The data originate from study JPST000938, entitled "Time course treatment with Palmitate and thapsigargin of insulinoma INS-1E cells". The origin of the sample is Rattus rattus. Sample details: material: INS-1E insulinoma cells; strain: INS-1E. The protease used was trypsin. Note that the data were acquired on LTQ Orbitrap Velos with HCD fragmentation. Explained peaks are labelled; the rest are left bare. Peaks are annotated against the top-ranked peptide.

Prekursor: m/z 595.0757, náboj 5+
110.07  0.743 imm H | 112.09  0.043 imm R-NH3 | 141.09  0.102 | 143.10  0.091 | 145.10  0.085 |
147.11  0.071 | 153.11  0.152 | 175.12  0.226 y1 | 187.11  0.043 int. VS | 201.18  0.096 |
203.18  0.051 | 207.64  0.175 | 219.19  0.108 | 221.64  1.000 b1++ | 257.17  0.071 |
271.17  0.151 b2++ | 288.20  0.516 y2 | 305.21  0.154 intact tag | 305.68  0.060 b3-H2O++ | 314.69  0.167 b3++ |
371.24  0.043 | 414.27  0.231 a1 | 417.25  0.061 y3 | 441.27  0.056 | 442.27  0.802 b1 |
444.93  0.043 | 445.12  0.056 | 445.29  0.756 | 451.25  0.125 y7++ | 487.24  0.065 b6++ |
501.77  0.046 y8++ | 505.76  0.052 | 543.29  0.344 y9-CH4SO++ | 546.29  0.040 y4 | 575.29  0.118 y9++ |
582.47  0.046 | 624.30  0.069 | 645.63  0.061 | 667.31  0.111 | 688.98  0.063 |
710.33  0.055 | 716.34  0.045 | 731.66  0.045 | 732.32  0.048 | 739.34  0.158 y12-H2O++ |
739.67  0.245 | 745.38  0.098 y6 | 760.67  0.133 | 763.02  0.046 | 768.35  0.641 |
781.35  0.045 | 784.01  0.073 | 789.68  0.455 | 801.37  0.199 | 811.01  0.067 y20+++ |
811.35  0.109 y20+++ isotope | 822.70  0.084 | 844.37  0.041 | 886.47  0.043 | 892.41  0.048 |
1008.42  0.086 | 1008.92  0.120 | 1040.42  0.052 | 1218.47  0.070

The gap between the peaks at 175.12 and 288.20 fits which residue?
The interval measures 113.08 and matches leucine or isoleucine (L/I), residue mass 113.08.

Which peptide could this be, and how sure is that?
[iTRAQ8plex]-HVSSEEAM[Oxidation]REC[Carbamidomethyl]ADM[Oxidation]TRAQEELR - very high

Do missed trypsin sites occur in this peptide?
The chain stayed uncut after R9 and R16, which makes 2.